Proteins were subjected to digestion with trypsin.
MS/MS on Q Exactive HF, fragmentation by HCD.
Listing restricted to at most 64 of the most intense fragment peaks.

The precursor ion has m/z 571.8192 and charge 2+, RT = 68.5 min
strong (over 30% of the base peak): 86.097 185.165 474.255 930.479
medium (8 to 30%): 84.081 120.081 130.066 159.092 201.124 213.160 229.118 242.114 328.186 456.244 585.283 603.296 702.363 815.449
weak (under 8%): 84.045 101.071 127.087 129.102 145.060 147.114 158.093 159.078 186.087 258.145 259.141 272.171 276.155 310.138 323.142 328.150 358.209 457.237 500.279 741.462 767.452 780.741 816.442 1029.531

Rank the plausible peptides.
LVDIVEPTEK (0.99)

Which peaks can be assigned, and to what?
E-H2O immonium: 84.045
K-NH3 immonium: 84.081
L/I immonium: 86.097
y1-H2O: 129.102
y1: 147.114
a2: 185.165
int(DI-CO): 201.124
b2: 213.160
int(DI): 229.118
y2-H2O: 258.145
y2: 276.155
int(EPT-H2O): 310.138
int(EPT): 328.150
b3: 328.186
y4-H2O: 456.244
y4: 474.255
y5-H2O: 585.283
y5: 603.296
y6: 702.363
y7: 815.449
y8: 930.479
y9: 1029.531

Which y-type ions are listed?
y1, y2, y4, y5, y6, y7, y8 and y9.